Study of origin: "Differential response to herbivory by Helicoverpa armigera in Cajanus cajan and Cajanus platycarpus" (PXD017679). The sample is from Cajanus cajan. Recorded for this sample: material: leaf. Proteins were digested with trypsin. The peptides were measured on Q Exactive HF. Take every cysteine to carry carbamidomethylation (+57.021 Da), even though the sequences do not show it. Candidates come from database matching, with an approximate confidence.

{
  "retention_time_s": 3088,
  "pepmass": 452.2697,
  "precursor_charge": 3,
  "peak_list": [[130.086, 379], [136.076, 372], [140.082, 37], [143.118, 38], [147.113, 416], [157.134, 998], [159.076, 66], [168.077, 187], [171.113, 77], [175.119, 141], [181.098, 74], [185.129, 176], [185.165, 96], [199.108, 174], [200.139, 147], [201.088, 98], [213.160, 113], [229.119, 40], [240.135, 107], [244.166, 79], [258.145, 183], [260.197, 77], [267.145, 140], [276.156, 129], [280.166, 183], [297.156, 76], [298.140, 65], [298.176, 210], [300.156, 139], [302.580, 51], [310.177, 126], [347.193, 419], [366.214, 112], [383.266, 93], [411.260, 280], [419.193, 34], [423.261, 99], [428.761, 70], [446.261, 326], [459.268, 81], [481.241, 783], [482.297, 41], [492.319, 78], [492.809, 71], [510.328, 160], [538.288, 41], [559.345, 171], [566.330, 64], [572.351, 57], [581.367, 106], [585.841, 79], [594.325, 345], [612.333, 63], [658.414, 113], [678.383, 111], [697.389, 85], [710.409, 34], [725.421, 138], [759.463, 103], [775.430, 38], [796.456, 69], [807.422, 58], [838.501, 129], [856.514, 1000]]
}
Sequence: ALDAKPTVLVAEK
Assignment confidence: 0.99
Monoisotopic mass: 1353.7868 Da
Precursor error: +0.4 ppm
Matched intensity: 65%
Bonds covered: 11 of 12
Organism: Cajanus cajan
Observed mass: 1353.787 Da
Peptide ends: one end was not made by the enzyme
Order not shown by the fragments: A1-L2
Fragment ions:
856.514  y8
157.134  a2
347.193  y3
147.113  y1
130.086  y1-NH3
446.261  y4
411.260  int. PTVL
298.176  int. PTV
258.145  y2-H2O
280.166  int. PTV-H2O
185.129  b2
199.108  int. PT
559.345  y5
510.328  int. PTVLV
200.139  int. AK
300.156  b3
276.156  y2
838.501  y8-H2O
658.414  y6
213.160  int. VL
581.367  int. PTVLVA
759.463  y7
201.088  int. AE
185.165  int. VL-CO
383.266  int. VLVA
697.389  b7
585.841  y11^2
171.113  int. VA
181.098  int. PT-H2O
492.809  y9^2
428.761  y8^2
796.456  b8
229.119  int. LD
143.118  int. VA-CO